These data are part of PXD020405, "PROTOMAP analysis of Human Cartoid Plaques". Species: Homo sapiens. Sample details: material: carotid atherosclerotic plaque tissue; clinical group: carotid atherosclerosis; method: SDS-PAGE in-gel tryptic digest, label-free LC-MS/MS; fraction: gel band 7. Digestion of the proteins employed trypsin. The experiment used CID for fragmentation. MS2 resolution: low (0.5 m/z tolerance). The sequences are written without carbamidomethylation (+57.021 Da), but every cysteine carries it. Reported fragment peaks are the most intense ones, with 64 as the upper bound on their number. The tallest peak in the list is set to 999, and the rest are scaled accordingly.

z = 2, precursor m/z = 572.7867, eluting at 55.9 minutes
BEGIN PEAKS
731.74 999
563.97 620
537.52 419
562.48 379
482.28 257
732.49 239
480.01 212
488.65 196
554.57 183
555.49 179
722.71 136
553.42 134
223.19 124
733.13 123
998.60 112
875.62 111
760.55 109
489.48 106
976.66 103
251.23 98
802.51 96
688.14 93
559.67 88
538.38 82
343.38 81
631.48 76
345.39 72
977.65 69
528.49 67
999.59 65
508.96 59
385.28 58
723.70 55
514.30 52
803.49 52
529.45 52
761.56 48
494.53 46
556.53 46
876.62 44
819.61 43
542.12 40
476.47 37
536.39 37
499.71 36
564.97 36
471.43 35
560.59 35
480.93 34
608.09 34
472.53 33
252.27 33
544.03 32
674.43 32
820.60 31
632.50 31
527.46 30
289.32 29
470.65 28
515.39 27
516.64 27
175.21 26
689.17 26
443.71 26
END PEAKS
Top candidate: APTDECKPVK
Confidence: 99%
Not ruled out: nothing close
PTMs: only the fixed ones | Monoisotopic mass: 1143.5594 Da | Precursor mass error: -0.5 ppm | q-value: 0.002 | From protein: Serotransferrin (TF, P02787) | Protein's organism: Homo sapiens | Neutral mass: 1143.559 Da | Cleavage: one end was not made by the enzyme | Order taken from the database: P8-V9
What each peak is: 343.38 [y3]; 471.43 [y4]; 631.48 [y5]; 760.55 [y6]; 875.62 [y7]; 976.66 [y8]; 537.52 [y9++]; 385.28 [b4]; 514.30 [b5]; 674.43 [b6]; 802.51 [b7]; 998.60 [b9]; 480.01 [y8-H2O++]; 563.97 [precursor-H2O++]; 632.50 [y5 isotope]; 761.56 [y6 isotope]; 803.49 [b7 isotope]; 876.62 [y7 isotope]; 977.65 [y8 isotope]; 999.59 [b9 isotope]